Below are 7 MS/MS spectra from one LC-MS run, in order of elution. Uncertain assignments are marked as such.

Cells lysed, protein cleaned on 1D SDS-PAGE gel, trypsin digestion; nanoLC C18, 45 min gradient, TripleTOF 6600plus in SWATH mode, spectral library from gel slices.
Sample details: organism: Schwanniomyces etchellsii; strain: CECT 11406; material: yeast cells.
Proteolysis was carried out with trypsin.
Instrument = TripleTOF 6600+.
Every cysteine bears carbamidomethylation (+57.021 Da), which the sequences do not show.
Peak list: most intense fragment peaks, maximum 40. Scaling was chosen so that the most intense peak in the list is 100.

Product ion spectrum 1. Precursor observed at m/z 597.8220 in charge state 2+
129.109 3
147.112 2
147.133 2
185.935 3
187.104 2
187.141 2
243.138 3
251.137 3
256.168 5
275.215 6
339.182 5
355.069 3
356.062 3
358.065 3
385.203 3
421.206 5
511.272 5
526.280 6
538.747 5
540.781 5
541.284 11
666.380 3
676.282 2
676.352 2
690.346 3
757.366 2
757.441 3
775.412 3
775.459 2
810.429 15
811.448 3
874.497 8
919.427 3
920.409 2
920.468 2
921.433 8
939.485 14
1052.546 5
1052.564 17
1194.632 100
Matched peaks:
mz,ion
147.112,y1
666.380,y5
810.429,y7
939.485,y8
1052.564,y9
256.168,b3
385.203,b4
1194.632,prec
421.206,GSYI internal
Candidate: AAIEGSYIDKK (99%)

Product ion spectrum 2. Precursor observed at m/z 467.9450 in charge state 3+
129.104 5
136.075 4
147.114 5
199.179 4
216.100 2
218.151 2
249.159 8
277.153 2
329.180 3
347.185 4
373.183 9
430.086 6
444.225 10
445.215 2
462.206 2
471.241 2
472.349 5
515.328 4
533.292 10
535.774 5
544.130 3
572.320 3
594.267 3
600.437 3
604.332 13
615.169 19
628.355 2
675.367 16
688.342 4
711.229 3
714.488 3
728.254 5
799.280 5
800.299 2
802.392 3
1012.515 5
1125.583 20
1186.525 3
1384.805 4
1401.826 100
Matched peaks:
mz,ion
147.114,y1
472.349,y4
600.437,y5
714.488,y6
515.328,y9^2+
373.183,b3
444.225,b4
688.342,b6
802.392,b7
628.355,b11^2+
129.104,y1-H2O
1012.515,b9-NH3
1125.583,b10-NH3
1401.826,prec
Candidate: RTDAPFNKVILK (99%)

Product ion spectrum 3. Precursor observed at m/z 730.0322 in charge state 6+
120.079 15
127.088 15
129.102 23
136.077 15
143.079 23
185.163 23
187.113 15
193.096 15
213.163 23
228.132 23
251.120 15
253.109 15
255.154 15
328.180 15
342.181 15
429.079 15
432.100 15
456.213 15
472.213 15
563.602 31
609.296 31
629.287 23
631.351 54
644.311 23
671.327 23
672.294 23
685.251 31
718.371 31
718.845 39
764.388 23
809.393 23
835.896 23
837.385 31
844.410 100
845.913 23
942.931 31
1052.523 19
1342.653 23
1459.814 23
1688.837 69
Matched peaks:
mz,ion
631.351,y4
644.311,y11^2+
844.410,y15^2+
1052.523,y19^2+
213.163,b2
671.327,b12^2+
835.896,y15-NH3^2+
185.163,a2
456.213,PGTAE internal
120.079,immonium F
136.077,immonium Y
Candidate: IVQEQVKTDENGYILTNPGTAETSVPGVFAAGDVQDHRYR (60%)

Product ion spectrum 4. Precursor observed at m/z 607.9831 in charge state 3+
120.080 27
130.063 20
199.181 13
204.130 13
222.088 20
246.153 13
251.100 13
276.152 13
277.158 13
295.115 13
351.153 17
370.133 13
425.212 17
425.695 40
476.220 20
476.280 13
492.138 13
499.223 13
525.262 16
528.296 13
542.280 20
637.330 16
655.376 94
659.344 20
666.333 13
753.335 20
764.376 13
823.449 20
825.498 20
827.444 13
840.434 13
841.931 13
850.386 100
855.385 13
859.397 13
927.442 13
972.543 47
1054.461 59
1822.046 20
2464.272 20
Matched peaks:
mz,ion
204.130,y2
753.335,y6
850.386,y7
425.695,y7^2+
499.223,y8^2+
1054.461,y9
542.280,b5
655.376,b6
825.498,b8
972.543,b9
525.262,b5-NH3
120.080,immonium F
Candidate: DKGLQIIGFPCNQFGK (90%)

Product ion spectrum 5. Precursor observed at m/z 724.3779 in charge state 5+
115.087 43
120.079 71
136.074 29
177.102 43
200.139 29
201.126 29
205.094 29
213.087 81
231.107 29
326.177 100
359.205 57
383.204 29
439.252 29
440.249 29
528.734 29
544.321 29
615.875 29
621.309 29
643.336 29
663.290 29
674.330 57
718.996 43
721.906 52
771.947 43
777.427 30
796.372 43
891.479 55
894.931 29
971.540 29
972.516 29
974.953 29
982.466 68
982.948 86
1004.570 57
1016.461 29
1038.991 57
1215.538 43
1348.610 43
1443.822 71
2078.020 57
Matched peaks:
mz,ion
359.205,y3
777.427,y7
891.479,y8
1004.570,y9
615.875,y11^2+
721.906,y13^2+
982.466,b18^2+
1038.991,b19^2+
120.079,immonium F
136.074,immonium Y
Candidate: GTVGVTYRHEDMPFTSQGIVPDLIINPHAIPSR (90%)

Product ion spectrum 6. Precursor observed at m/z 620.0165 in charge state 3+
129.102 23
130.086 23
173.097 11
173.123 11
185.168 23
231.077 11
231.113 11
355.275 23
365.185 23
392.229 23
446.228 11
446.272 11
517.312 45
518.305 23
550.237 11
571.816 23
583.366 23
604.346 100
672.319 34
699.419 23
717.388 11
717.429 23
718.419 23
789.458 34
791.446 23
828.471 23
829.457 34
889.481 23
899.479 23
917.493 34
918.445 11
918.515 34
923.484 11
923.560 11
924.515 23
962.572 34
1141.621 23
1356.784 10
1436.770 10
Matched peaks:
mz,ion
446.272,y4
517.312,y5
604.346,y6
717.429,y7
917.493,y9
1356.784,y13
828.471,b7
1141.621,b10
699.419,y7-H2O
899.479,y9-H2O
924.515,b8-NH3
Candidate: EKPFVNILEALSATGLR (90%)

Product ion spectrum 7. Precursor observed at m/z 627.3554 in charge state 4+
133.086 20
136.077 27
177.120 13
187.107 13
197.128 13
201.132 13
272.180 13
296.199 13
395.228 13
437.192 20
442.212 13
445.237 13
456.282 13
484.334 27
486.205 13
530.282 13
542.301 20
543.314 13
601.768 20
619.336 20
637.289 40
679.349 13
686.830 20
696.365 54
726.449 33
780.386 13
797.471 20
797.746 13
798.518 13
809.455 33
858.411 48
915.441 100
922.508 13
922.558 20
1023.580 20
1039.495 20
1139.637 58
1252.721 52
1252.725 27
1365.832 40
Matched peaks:
mz,ion
395.228,y3
542.301,y4
858.411,y8
915.441,y9
1139.637,b10
1252.721,b11
619.336,y12-NH3^2+
456.282,LDKV internal
Candidate: LIDNLLDKVDLLIIGGGMAFTFK (90%)